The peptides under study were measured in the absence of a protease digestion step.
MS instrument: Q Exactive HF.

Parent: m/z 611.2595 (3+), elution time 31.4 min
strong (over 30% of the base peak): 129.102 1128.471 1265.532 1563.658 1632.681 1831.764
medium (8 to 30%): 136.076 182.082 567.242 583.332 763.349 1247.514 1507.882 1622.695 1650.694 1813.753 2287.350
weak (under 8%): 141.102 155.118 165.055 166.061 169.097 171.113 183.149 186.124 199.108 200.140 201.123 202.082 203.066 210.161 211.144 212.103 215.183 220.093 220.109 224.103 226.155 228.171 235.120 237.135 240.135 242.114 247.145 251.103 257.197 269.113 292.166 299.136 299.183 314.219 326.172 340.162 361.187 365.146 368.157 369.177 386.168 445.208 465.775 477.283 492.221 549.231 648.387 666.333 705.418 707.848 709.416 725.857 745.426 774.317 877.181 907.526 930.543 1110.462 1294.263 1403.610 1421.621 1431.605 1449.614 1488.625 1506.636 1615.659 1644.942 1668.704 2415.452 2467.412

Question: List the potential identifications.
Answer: YGRDRDYSDHPSGGSY
Reliability: firm

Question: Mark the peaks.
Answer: 136.076 -> imm(Y), 182.082 -> y1, 202.082 -> internal SGG, 203.066 -> internal SD, 224.103 -> internal PSG-H2O, 235.120 -> internal HP, 242.114 -> internal PSG, 251.103 -> y2-H2O, 269.113 -> y2, 299.136 -> internal PSGG, 365.146 -> y4-H2O, 386.168 -> internal PSGGS, 492.221 -> b4, 549.231 -> y6-H2O, 567.242 -> y6, 763.349 -> b6, 1110.462 -> b9-H2O, 1128.471 -> b9, 1247.514 -> b10-H2O, 1265.532 -> b10, 1421.621 -> a12, 1431.605 -> b12-H2O, 1449.614 -> b12, 1488.625 -> b13-H2O, 1506.636 -> b13, 1563.658 -> b14, 1622.695 -> a15, 1632.681 -> b15-H2O, 1650.694 -> b15, 1668.704 -> y15, 1831.764 -> parent